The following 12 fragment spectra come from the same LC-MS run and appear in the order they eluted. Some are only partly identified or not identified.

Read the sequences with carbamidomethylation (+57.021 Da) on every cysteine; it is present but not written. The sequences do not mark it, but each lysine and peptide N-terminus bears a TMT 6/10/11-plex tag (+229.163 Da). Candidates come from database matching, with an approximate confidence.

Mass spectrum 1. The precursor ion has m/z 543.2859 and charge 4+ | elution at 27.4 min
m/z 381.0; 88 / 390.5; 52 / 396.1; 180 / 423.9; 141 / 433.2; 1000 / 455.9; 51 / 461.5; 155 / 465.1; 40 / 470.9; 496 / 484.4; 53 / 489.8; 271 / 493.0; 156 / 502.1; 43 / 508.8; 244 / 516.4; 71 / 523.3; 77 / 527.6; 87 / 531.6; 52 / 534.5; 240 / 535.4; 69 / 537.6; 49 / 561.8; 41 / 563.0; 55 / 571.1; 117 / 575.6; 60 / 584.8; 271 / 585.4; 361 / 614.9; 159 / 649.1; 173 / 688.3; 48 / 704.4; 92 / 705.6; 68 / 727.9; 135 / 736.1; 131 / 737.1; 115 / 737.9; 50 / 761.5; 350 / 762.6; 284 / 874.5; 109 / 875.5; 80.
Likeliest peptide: SGDRN(+0.98)GLTHQLGGLSQGSR (highly likely)
Chemical formula: C85[13C]4H149N30[15N]O32
Error: +2.6 ppm
Explained intensity: 57%
Neutral mass: 2169.114 Da
Peak labels: b5++ or y11+++ 381.0, b10+++ 433.2, b11+++ or y14+++ 470.9, b12+++ 489.8, y10-H2O++ 493.0, y10++ 502.1, b13+++ 508.8, y5 534.5, y5 isotope 535.4, b9++ 584.8, b10++ 649.1, y7 704.4, y8 761.5, y9 874.5

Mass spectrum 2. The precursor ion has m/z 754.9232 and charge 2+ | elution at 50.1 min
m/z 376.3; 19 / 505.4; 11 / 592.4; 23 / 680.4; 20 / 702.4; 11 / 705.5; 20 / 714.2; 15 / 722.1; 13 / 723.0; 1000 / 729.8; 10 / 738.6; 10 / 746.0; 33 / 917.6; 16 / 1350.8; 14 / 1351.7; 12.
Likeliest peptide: EGM(+15.99)QLISEK (highly likely)
Chemical formula: C59[13C]8H115N13[15N]2O21S
Error: -0.2 ppm
Explained intensity: 8%
Neutral mass: 1507.832 Da
Peak labels: y1 376.3, y2 505.4, y3 592.4, prec-H2O++ 746.0, b6 917.6

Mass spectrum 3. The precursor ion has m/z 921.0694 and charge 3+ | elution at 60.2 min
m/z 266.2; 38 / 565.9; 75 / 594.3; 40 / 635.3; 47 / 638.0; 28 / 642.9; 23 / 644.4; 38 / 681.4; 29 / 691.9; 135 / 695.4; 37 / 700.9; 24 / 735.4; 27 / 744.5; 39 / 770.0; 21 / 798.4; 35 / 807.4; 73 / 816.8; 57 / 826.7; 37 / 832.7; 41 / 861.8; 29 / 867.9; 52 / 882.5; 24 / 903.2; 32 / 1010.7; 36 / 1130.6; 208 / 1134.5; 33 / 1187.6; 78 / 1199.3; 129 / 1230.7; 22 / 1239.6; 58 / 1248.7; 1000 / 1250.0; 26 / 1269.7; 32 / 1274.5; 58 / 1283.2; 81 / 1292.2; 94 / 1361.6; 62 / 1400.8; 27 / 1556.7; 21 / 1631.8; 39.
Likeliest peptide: TLS(+79.97)QSSESGTLSSGPPGHTM(+15.99)EVSC (less likely); alternatively TLSQS(+79.97)SESGTLSSGPPGHTM(+15.99)EVSC (less likely); alternatively TLSQSS(+79.97)ESGTLSSGPPGHTM(+15.99)EVSC (less likely); alternatively TLSQSSES(+79.97)GTLSSGPPGHTM(+15.99)EVSC (less likely)
Neutral mass: 2760.186 Da
Peak labels (top candidate): y2 266.2, y12++ 638.0, y13++ 681.4, b11-H2O++ 691.9, b12-H3PO4++ 695.4, b11++ 700.9, b12-H2O++ 735.4, b12++ 744.5, a5 798.4, b14-H2O++ 807.4, b18++ 1010.7, y10 1130.6, b20++ 1134.5, y11 1187.6, b21++ 1199.3, b22-H2O++ 1239.6, b22++ 1248.7, b10-H2O 1269.7, y12 1274.5, b23-H2O++ 1283.2, b23++ 1292.2, y13 1361.6, b11 1400.8, b13-H2O 1556.7, b14 1631.8

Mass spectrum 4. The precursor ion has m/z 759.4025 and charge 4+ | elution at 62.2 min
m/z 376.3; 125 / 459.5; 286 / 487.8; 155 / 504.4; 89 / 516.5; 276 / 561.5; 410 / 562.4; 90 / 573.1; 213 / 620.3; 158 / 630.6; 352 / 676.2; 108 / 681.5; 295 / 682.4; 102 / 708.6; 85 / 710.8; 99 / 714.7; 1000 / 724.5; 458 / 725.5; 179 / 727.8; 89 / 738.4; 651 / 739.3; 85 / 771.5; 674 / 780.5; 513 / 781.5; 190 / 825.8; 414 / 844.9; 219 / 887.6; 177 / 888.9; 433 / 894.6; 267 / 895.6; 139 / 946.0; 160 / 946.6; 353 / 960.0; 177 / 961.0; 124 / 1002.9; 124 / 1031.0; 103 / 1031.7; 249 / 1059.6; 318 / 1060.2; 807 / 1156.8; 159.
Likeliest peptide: NSSYVHGGLDSN(-17.03)GKPADAVYGQK (more likely than not)
Neutral mass: 3033.581 Da
Peak labels: y1 376.3, b6++ 459.5, b7++ 487.8, y2 504.4, b8++ 516.5, y3 561.5, y3 isotope 562.4, b9++ 573.1, b14+++ 620.3, b10++ 630.6, b16+++ 676.2, b4 681.5, b4 isotope 682.4, b17+++ 714.7, y4 724.5, y4 isotope 725.5, b18+++ 738.4, b19+++ 771.5, b5 780.5, b5 isotope 781.5, b20+++ 825.8, y12++ or b21+++ 844.9, y13++ 888.9, y6 894.6, y6 isotope 895.6, y14++ 946.0, y15++ 1002.9, y16++ 1031.0, y17++ 1059.6

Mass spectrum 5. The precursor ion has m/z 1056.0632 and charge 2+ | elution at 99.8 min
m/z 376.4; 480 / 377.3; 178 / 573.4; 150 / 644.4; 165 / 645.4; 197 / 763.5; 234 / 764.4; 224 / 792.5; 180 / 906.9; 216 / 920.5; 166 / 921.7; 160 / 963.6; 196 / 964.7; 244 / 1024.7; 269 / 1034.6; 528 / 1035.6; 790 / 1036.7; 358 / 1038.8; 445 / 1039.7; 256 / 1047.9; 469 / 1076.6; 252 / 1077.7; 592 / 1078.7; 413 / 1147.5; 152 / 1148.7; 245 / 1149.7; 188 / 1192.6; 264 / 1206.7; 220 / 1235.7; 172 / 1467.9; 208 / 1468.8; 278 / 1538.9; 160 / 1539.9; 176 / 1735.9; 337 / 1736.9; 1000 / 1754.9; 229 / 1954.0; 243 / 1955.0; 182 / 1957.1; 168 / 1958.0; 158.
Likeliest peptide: QNTAFQ(+0.98)DLSINSADK (less likely); alternatively QN(+0.98)TAFQDLSINSADK (less likely); alternatively QNTAFQDLSINSADK via the M+1 peak (less likely)
Neutral mass: 2110.112 Da
Peak labels (top candidate): y1 376.4, b3 573.4, b4 644.4, y5 763.5, b6 920.5, y7 963.6, b7 1035.6, b7 isotope 1036.7, y8 1076.6, b8 1148.7, b8 isotope 1149.7, b9 1235.7, y11 1467.9, y12 1538.9, y12 isotope 1539.9, b14 1735.9, y14-NH3 1736.9

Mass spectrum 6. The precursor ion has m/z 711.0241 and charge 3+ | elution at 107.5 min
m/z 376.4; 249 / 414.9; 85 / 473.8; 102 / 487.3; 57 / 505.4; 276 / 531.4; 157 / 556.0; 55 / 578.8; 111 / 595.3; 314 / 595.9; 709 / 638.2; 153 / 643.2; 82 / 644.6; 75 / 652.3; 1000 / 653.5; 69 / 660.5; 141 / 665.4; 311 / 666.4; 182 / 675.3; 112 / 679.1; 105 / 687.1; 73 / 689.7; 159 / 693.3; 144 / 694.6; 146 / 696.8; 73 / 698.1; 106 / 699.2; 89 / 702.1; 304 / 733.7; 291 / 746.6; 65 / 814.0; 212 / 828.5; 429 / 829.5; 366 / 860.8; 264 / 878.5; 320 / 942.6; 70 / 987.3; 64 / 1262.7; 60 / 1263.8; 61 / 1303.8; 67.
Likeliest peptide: GHFFVEDQ(+0.98)IYCEK (highly likely)
Chemical formula: C92[13C]8H145N19[15N]2O28S
Error: +0.3 ppm
Explained intensity: 55%
Neutral mass: 2130.050 Da
Peak labels: y1 376.4, y4++ 414.9, b6++ 473.8, y2-H2O 487.3, y2 505.4, b7++ 531.4, b8++ 595.9, b9++ 652.3, y3 665.4, b10++ 733.7, b11++ 814.0, y4 828.5, b12++ 878.5, b9 1303.8

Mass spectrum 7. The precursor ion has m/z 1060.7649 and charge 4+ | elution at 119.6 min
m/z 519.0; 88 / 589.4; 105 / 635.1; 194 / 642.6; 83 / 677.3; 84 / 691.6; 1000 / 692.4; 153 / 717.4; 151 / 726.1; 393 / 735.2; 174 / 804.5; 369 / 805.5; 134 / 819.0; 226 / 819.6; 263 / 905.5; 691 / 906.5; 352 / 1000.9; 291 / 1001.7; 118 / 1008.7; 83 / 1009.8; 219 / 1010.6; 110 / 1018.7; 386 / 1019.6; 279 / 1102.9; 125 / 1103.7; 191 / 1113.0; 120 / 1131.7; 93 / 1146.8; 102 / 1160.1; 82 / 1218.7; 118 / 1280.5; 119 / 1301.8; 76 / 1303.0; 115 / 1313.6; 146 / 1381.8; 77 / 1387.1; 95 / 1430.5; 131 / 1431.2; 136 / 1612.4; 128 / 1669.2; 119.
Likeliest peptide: RPSFSST(+79.97)PVISPAPNSTPANSNTNSNSSLITSQDAVER (less likely); alternatively RPSFSSTPVIS(+79.97)PAPNSTPANSNTNSNSSLITSQDAVER (less likely); alternatively RPSFSS(+79.97)TPVISPAPNSTPANSNTNSNSSLITSQDAVER (less likely); alternatively RPSFS(+79.97)STPVISPAPNSTPANSNTNSNSSLITSQDAVER (less likely)
Neutral mass: 4239.030 Da
Peak labels (top candidate): y5 589.4, b9++ 635.1, b10-H3PO4++ 642.6, b10++ 691.6, y6 717.4, b11-H2O++ 726.1, b11++ 735.2, y7 or b5 804.5, y8 905.5, y8 isotope 906.5, b19++ or y21++ 1102.9, y10 1131.7, y11 1218.7, b23-H2O++ 1301.8, y25++ 1303.0, b10 1381.8, y27++ 1387.1, y28++ 1430.5

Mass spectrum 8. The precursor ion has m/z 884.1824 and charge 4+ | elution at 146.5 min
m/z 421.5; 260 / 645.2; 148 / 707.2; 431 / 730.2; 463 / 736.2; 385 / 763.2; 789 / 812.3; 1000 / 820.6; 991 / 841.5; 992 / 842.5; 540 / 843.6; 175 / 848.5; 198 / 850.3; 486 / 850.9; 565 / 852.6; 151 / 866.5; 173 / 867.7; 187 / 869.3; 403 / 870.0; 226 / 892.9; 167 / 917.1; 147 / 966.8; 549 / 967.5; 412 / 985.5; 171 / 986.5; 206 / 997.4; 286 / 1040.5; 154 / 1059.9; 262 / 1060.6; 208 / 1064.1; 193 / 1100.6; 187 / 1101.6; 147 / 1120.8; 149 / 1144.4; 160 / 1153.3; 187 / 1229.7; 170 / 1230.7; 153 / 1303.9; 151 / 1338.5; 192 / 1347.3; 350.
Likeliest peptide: VYMGDSDVYTVHHVVWSVEDGSPAQEAGLR via the M+1 peak (highly likely)
Chemical formula: C153[13C]4H235N40[15N]O50S
Explained intensity: 42%
Neutral mass: 3532.700 Da (M+1 peak)
Peak labels: y8++ 421.5, y8 841.5, y8 isotope 842.5, b20+++ 850.3, y16++ 850.9, b13++ 867.7, b21+++ 869.3, b14++ 917.1, b15++ 966.8, y10 985.5, b7 997.4, b16++ 1059.9, y11 1100.6, y11 isotope 1101.6, y12 1229.7, y12 isotope 1230.7

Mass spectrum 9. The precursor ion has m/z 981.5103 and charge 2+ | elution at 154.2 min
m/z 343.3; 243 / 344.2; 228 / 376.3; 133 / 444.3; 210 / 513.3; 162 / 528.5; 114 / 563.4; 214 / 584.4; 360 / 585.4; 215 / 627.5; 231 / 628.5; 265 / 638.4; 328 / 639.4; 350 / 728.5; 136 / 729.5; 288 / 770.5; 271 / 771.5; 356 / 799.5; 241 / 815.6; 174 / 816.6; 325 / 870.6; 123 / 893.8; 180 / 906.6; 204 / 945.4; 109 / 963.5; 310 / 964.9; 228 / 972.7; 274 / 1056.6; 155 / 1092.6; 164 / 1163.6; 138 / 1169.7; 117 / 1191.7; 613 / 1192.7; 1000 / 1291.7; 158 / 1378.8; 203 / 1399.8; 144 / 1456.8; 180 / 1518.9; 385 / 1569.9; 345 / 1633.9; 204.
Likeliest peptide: VDNIQAGELTEGIW(+31.99)R (highly likely)
Chemical formula: C82[13C]4H137N22[15N]O29
Error: +0.2 ppm
Explained intensity: 37%
Neutral mass: 1961.006 Da
Peak labels: y2-NH3 376.3, b2 444.3, y4 563.4, a5 771.5, b5 799.5, b6 870.6, y7 906.6, prec-H2O++ 972.7, b8 1056.6, y9 1092.6, y10 1163.6, b9 1169.7, y11 1291.7, b11 1399.8, b12 1456.8, y13 1518.9, b13 1569.9, y14 1633.9

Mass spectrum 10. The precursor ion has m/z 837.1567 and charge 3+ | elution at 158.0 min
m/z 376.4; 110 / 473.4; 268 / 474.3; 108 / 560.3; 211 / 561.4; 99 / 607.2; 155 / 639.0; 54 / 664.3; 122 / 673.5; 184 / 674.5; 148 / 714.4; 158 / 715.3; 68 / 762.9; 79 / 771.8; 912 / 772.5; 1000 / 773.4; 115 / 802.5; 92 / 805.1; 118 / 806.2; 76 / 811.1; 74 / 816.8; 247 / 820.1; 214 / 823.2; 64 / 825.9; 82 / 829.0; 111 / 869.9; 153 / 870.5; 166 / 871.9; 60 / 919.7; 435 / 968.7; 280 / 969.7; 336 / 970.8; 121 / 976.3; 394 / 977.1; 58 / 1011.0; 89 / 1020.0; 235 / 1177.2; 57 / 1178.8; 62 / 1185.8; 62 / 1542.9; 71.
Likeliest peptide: KYEQ(+0.98)GFITDPVVLSPK (highly likely)
Chemical formula: C109[13C]12H192N21[15N]3O32
Error: +1.4 ppm
Explained intensity: 52%
Neutral mass: 2508.448 Da
Peak labels: y1 376.4, y2 473.4, y2 isotope 474.3, y3 560.3, y3 isotope 561.4, b6++ 607.2, y4 673.5, b9++ 771.8, y5 772.5, y5 isotope 773.4, b10-H2O++ 811.1, b10++ 820.1, b11++ 869.9, y7 968.7

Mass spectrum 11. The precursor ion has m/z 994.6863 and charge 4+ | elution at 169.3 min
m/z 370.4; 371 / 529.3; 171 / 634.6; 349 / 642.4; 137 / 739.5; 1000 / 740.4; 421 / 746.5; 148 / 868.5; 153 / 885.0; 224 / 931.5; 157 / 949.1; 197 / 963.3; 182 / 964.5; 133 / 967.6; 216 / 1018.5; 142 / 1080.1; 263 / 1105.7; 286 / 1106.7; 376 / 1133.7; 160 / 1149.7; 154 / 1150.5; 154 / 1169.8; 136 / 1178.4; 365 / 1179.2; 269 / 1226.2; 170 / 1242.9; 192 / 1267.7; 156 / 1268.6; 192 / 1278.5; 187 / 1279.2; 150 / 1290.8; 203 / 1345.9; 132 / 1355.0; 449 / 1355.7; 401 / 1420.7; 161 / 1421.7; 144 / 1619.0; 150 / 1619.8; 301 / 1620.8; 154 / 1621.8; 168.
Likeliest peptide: SPESDWSSWEAEGSWEQGWQEPSSQEPPPDGTR via the M+1 peak (about even); alternatively SPESDWSSWEAEGSWEQGWQ(+0.98)EPSSQEPPPDGTR (less likely); alternatively SPESDWSSWEAEGSWEQ(+0.98)GWQEPSSQEPPPDGTR (less likely); alternatively SPESDWSSWEAEGSWEQGWQEPSSQ(+0.98)EPPPDGTR (less likely)
Neutral mass: 3974.716 Da (M+1 peak)
Peak labels (top candidate): y7++ 370.4, y12++ 634.6, y6 642.4, y7 739.5, y7 isotope 740.4, b11++ 746.5, y8 868.5, b6 931.5, b7 1018.5, b8 1105.7, y20++ 1149.7, y21++ 1178.4, b19++ 1226.2, y22++ 1242.9, y12 1267.7, y23++ 1278.5, b21++ 1355.0, b10 1420.7, b10 isotope 1421.7, b26++ 1619.0

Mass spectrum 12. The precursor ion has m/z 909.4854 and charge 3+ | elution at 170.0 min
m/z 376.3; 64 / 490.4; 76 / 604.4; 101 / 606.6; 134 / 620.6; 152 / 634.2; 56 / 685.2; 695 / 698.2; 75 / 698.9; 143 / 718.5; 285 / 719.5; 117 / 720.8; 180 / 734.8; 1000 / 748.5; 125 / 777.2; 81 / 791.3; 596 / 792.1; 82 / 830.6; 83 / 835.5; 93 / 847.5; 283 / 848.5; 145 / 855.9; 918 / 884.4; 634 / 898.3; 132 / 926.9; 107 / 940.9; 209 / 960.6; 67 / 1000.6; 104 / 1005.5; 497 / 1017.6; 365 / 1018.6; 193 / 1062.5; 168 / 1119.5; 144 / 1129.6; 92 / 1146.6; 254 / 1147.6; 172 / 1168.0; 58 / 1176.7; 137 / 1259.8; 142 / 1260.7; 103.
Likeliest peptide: ELYLSHN(-17.03)GIEVIEGLENNNK (more likely than not)
Neutral mass: 2725.434 Da
Peak labels: y1 376.3, y2 490.4, y3 604.4, b9++ 620.6, b10++ 685.2, y17+++ 698.2, y4 718.5, y4 isotope 719.5, b11++ 734.8, b4 748.5, b12++ 791.3, b5 835.5, y5 847.5, y5 isotope 848.5, b13++ 855.9, b14++ 884.4, b15++ 940.9, y6 960.6, y7-NH3 1000.6, y7 1017.6, y7 isotope 1018.6, b17++ 1062.5, y8-NH3 1129.6, y8 1146.6, y8 isotope 1147.6, y9 1259.8, y9 isotope 1260.7

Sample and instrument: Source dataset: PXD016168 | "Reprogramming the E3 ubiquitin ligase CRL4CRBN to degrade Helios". Sample origin: Homo sapiens. The sample: run type: fraction series; strain: Jurkat; material: cells; health: T-cell acute lymphoblastic leukemia cell line; time: 4 hours; tmt channels: vehicle (DMSO) x3, ALV1 1 µM, ALV2 1 µM; fraction: 16. The protease here was trypsin. The instrument was Orbitrap Fusion Lumos, and the fragmentation method was CID. Fragment m/z values are accurate only to about 0.5.